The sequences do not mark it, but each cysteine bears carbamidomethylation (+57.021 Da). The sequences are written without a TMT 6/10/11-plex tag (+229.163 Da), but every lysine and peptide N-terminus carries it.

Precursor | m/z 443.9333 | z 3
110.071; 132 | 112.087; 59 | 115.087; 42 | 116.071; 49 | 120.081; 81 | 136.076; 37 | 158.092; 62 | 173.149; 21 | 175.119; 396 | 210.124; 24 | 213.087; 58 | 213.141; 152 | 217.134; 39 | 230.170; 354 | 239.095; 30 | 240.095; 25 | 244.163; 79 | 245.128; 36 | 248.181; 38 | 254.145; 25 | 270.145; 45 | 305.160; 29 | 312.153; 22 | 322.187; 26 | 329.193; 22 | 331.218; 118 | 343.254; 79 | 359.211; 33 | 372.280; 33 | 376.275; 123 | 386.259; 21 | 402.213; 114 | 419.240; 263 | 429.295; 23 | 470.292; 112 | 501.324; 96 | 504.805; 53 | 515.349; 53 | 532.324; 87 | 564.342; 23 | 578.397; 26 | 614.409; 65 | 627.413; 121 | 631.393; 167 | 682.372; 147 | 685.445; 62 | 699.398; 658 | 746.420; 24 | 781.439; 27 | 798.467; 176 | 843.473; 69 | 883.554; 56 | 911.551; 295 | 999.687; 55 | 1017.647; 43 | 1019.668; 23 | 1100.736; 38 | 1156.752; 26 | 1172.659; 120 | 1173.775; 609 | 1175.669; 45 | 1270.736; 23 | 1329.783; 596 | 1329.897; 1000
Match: TRPDVLPFR
P(correct): 99%
Could also be: none found
Chemical formula: C58[13C]4H101N16[15N]O15
Error: +1.0 ppm
Matched intensity: 54%
Bond coverage: 8 of 8
Protein's organism: Homo sapiens
Residues the ladder does not order: none
Ion assignments: 175.119 = y1, 322.187 = y2, 419.240 = y3, 210.124 = y3^2, 532.324 = y4, 631.393 = y5, 746.420 = y6, 843.473 = y7, 331.218 = b1, 244.163 = b2^2, 699.398 = b4, 798.467 = b5, 911.551 = b6, 504.805 = b7^2, 158.092 = y1-17, 305.160 = y2-17, 402.213 = y3-17, 470.292 = b2-17, 682.372 = b4-17, 781.439 = b5-17, 883.554 = a6, 1329.783 = parent, 312.153 = internal-PDV, 112.087 = imm R-17, 120.081 = imm F, 230.170 = intact tag

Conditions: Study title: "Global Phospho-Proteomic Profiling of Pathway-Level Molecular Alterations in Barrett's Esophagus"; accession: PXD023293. Species of origin: Homo sapiens. Sample details: material: esophageal biopsy; multiplexed: Barrett's esophagus, paired adjacent normal and non-Barrett's control biopsies. Peptides were produced with trypsin as the protease. The mass spectrometer was Q Exactive HF-X. The peak lists were processed by MaxQuant, which moves fragments of known charge to their 1+ m/z.